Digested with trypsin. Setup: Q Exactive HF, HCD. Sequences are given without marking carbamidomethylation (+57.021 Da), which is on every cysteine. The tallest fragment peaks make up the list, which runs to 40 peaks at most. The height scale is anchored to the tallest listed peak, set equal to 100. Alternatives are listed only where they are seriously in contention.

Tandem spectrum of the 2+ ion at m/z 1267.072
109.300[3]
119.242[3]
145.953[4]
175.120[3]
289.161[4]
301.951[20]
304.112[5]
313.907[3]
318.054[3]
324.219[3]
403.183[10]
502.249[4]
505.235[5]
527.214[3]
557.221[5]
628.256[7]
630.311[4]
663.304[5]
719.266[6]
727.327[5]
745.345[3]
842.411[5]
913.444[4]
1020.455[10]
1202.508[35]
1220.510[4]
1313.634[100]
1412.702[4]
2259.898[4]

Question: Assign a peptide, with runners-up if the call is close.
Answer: SSEVVQDSCEVPPVEVESASENR (prob. 0.99)

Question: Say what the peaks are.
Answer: [(175.12, "y1"), (289.16, "y2"), (304.11, "b3"), (403.18, "b4"), (502.25, "b5"), (505.24, "y4"), (630.31, "b6"), (663.30, "y6"), (727.33, "b7-H2O"), (745.35, "b7"), (1020.46, "y9"), (1202.51, "b11-H2O"), (1220.51, "b11"), (1313.63, "y12"), (1412.70, "y13")]

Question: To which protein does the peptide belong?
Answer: Uncharacterized protein (AXX17_At4g16310, A0A178UZF5), residues 155 to 177; the same sequence is also encoded elsewhere (other genes: 3).

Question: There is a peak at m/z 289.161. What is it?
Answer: You are looking at y2 at m/z 289.161, which corresponds to the last 2 residues (NR), charge 1+.